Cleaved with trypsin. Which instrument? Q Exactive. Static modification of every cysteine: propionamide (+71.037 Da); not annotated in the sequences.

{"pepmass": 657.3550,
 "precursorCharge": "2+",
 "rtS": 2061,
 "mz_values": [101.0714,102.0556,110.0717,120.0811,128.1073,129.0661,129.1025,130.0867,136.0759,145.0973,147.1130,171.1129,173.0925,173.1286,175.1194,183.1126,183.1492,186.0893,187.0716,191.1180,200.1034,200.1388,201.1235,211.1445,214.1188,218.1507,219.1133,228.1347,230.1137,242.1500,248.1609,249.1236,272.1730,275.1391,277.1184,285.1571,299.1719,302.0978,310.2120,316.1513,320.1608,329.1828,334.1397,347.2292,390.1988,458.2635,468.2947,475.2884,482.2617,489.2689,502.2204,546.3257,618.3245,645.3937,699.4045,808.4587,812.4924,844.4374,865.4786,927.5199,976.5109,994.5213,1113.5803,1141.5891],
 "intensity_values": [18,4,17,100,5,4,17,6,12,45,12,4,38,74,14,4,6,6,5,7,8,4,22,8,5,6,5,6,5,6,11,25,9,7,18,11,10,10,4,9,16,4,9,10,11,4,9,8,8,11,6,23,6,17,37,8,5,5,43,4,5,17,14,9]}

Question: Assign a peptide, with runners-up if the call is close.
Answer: TVDADIPIVGDAK (almost certain, 99%)

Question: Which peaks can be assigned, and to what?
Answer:
- y1-H2O, 129.1025
- y1-NH3, 130.0867
- y1, 147.1130
- a2, 173.1286
- b2-H2O, 183.1126
- y2-H2O, 200.1388
- b2, 201.1235
- y2, 218.1507
- int DAD, 302.0978
- int PIV, 310.2120
- b3, 316.1513
- y4, 390.1988
- int PIVGD, 482.2617
- y5, 489.2689
- b5, 502.2204
- y7, 699.4045
- y8, 812.4924
- y9, 927.5199
- y11, 1113.5803

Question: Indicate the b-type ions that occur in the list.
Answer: b2, b3 and b5.

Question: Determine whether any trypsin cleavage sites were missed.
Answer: Zero missed sites.

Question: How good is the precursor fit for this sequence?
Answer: A theoretical m/z of 657.3510 puts the error at +6.1 ppm.

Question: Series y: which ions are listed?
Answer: y1, y2, y4, y5, y7, y8, y9 and y11.